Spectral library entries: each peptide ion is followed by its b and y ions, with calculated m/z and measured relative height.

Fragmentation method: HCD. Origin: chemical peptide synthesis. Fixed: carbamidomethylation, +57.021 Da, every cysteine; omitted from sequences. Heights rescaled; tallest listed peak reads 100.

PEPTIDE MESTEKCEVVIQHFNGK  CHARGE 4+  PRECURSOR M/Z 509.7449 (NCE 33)
147.113   28 <y(1)>
204.134   21 <y(2)>
233.126   4 <y(4)(2+)>
261.090   65 <b(2)>
301.656   18 <y(5)(2+)>
318.177   27 <y(3)>
348.122   8 <b(3)>
365.685   11 <y(6)(2+)>
422.227   41 <y(7)(2+)>
444.224   8 <y(11)(3+)>
465.246   58 <y(4)>
471.761   38 <y(8)(2+)>
486.922   6 <y(12)(3+)>
521.296   12 <y(9)(2+)>
529.936   6 <y(13)(3+)>
563.619   18 <y(14)(3+)>
585.817   10 <y(10)(2+)>
592.630   100 <y(15)(3+)>
602.305   95 <y(5)>
635.644   43 <y(16)(3+)>
665.832   24 <y(11)(2+)>
729.880   26 <y(12)(2+)>
730.363   80 <y(6)>
794.401   16 <y(13)(2+)>
843.447   77 <y(7)>
844.925   8 <y(14)(2+)>
888.441   6 <y(15)(2+)>
942.516   34 <y(8)>
995.381   4 <b(8)>
1041.584   7 <y(9)>
1094.449   3 <b(9)>

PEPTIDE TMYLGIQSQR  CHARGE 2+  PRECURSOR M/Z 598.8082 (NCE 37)
175.119   13 <y(1)>
233.095   51 <b(2)>
303.178   3 <y(2)>
316.180   1 <y(5)(2+)>
390.210   10 <y(3)>
396.159   12 <b(3)>
518.268   20 <y(4)>
566.264   1 <b(5)>
631.352   11 <y(5)>
688.374   100 <y(6)>
801.458   50 <y(7)>
964.521   55 <y(8)>
1095.562   1 <y(9)>

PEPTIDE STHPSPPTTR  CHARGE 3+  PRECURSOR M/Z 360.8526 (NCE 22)
175.119   5 <y(1)>
189.087   2 <b(2)>
237.637   5 <y(4)(2+)>
255.619   15 <b(5)(2+)>
276.167   9 <y(2)>
286.164   31 <y(5)(2+)>
304.145   18 <b(6)(2+)>
326.146   17 <b(3)>
352.672   3 <b(7)(2+)>
377.214   39 <y(3)>
378.206   9 <y(7)(2+)>
423.199   3 <b(4)>
446.735   2 <y(8)(2+)>
474.267   100 <y(4)>
497.259   2 <y(9)(2+)>
510.231   75 <b(5)>
571.320   8 <y(5)>
607.283   7 <b(6)>
755.405   3 <y(7)>

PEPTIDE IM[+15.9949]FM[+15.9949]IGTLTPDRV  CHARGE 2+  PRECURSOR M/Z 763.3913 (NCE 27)
118.086   1 <y(1)>
261.127   77 <b(2)>
274.187   13 <y(2)>
408.195   39 <b(3)>
486.267   100 <y(4)>
555.231   41 <b(4)>
559.797   2 <y(10)(2+)>
587.315   52 <y(5)>
633.332   12 <y(11)(2+)>
668.315   18 <b(5)>
700.399   25 <y(6)>
704.852   2 <b(12)(2+)>
706.849   10 <y(12)(2+)>
725.336   4 <b(6)>
801.446   18 <y(7)>
826.384   5 <b(7)>
858.468   96 <y(8)>
939.468   4 <b(8)>
971.552   39 <y(9)>
1040.516   6 <b(9)>
1118.587   15 <y(10)>
1265.656   45 <y(11)>

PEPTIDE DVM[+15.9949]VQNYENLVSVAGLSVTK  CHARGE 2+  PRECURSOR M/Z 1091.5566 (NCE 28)
147.113   6 <y(1)>
215.103   6 <b(2)>
248.160   11 <y(2)>
362.138   100 <b(3)>
434.261   40 <y(4)>
461.206   34 <b(4)>
589.265   6 <b(5)>
604.366   38 <y(6)>
675.404   54 <y(7)>
703.308   6 <b(6)>
774.472   11 <y(8)>
861.504   57 <y(9)>
866.371   10 <b(7)>
960.572   27 <y(10)>
1187.699   9 <y(12)>
1316.742   22 <y(13)>
1479.805   11 <y(14)>
1593.848   8 <y(15)>

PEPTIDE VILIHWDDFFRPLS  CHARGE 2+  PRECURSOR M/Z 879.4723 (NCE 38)
110.071   54 <H immonium>
213.160   100 <b(2)>
219.134   1 <y(2)>
316.187   9 <y(3)>
326.244   40 <b(3)>
439.328   3 <b(4)>
472.288   5 <y(4)>
576.387   3 <b(5)>
619.356   5 <y(5)>
660.312   15 <y(10)(2+)>
716.854   1 <y(11)(2+)>
766.425   32 <y(6)>
881.452   24 <y(7)>
992.520   1 <b(8)>
996.479   29 <y(8)>
1182.558   49 <y(9)>
1319.617   30 <y(10)>
1432.701   8 <y(11)>
1545.785   4 <y(12)>

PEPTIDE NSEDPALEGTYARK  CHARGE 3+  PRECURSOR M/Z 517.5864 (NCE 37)
147.113   86 <y(1)>
202.082   20 <b(2)>
374.251   17 <y(3)>
469.259   19 <y(8)(2+)>
504.777   22 <y(9)(2+)>
537.314   24 <y(4)>
553.304   89 <y(10)(2+)>
610.817   16 <y(11)(2+)>
638.362   16 <y(5)>
695.383   100 <y(6)>
824.426   89 <y(7)>
937.510   58 <y(8)>
1008.547   19 <y(9)>

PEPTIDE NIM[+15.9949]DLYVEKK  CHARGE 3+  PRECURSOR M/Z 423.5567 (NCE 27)
147.113   22 <y(1)>
228.134   17 <b(2)>
252.163   9 <y(4)(2+)>
275.208   30 <y(2)>
333.695   8 <y(5)(2+)>
375.170   5 <b(3)>
390.237   12 <y(6)(2+)>
404.250   23 <y(3)>
447.750   19 <y(7)(2+)>
490.197   23 <b(4)>
503.319   47 <y(4)>
521.268   100 <y(8)(2+)>
577.810   16 <y(9)(2+)>
603.281   9 <b(5)>
666.382   39 <y(5)>
779.466   15 <y(6)>
894.493   17 <y(7)>

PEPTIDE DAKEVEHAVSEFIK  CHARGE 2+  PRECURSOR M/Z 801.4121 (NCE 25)
147.113   50 <y(1)>
260.197   61 <y(2)>
444.209   34 <b(4)>
543.277   34 <b(5)>
623.340   11 <y(5)>
644.333   13 <y(11)(2+)>
671.817   54 <b(12)(2+)>
672.320   48 <b(6)>
708.380   47 <y(12)(2+)>
722.408   15 <y(6)>
728.359   58 <b(13)(2+)>
743.899   100 <y(13)(2+)>
809.379   12 <b(7)>
880.416   13 <b(8)>
930.504   52 <y(8)>
979.484   15 <b(9)>
1059.547   55 <y(9)>
1158.615   48 <y(10)>
1287.658   44 <y(11)>
1342.627   33 <b(12)>
1455.711   36 <b(13)>

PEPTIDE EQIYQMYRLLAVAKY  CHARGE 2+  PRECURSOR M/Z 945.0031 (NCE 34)
182.081   4 <y(1)>
258.108   100 <b(2)>
310.176   71 <y(2)>
371.193   27 <b(3)>
381.213   32 <y(3)>
480.282   9 <y(4)>
534.256   4 <b(4)>
551.319   9 <y(5)>
556.763   13 <b(8)(2+)>
613.305   22 <b(9)(2+)>
662.314   4 <b(5)>
664.403   3 <y(6)>
669.847   7 <b(10)(2+)>
705.366   5 <b(11)(2+)>
816.453   6 <y(13)(2+)>
933.588   7 <y(8)>
1096.651   13 <y(9)>
1112.519   11 <b(8)>
1225.603   14 <b(9)>
1227.692   17 <y(10)>
1338.688   28 <b(10)>
1355.750   25 <y(11)>
1409.725   34 <b(11)>
1508.793   32 <b(12)>
1518.814   27 <y(12)>
1579.830   31 <b(13)>
1631.898   12 <y(13)>